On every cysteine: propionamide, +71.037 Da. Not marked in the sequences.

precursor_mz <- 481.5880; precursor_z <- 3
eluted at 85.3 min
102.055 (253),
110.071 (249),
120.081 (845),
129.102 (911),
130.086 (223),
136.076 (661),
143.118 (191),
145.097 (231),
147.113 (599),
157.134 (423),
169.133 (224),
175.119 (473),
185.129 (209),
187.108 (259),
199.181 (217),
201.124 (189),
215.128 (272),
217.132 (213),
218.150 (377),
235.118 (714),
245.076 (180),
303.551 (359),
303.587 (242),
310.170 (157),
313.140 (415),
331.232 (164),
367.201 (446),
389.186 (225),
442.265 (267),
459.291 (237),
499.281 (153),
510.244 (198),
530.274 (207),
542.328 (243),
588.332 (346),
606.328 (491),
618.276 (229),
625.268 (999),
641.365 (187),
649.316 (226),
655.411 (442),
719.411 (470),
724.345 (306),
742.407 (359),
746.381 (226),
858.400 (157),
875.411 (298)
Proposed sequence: PHFQDVLM[+15.9949]QLAK
How sure: firm
Modified residues: oxidation on M8
Monoisotopic mass: 1441.7388 Da
Mass error: +2.4 ppm
Intensity explained: 58%
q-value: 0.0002
Measured neutral mass: 1441.742 Da
Peak assignments:
102.055 (253) = none,
110.071 (249) = imm H,
120.081 (845) = imm F,
129.102 (911) = y1-H2O,
130.086 (223) = y1-NH3,
136.076 (661) = none,
143.118 (191) = none,
145.097 (231) = none,
147.113 (599) = y1,
157.134 (423) = int. LA-CO,
169.133 (224) = none,
175.119 (473) = none,
185.129 (209) = int. LA,
187.108 (259) = none,
199.181 (217) = none,
201.124 (189) = y2-NH3,
215.128 (272) = none,
217.132 (213) = none,
218.150 (377) = y2,
235.118 (714) = b2,
245.076 (180) = none,
303.551 (359) = none,
303.587 (242) = none,
310.170 (157) = none,
313.140 (415) = b5++,
331.232 (164) = y3,
367.201 (446) = none,
389.186 (225) = int. LM[+15.9949]Q,
442.265 (267) = y4-NH3,
459.291 (237) = y4,
499.281 (153) = none,
510.244 (198) = b4,
530.274 (207) = none,
542.328 (243) = y5-CH4SO,
588.332 (346) = none,
606.328 (491) = y5,
618.276 (229) = none,
625.268 (999) = b5,
641.365 (187) = none,
649.316 (226) = none,
655.411 (442) = y6-CH4SO,
719.411 (470) = y6,
724.345 (306) = b6,
742.407 (359) = none,
746.381 (226) = none,
858.400 (157) = none,
875.411 (298) = none

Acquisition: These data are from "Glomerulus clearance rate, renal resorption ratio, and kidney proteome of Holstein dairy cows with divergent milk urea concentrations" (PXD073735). Organism of origin: Bos taurus. The digesting enzyme was trypsin. Mass spectrometer used: Q Exactive HF.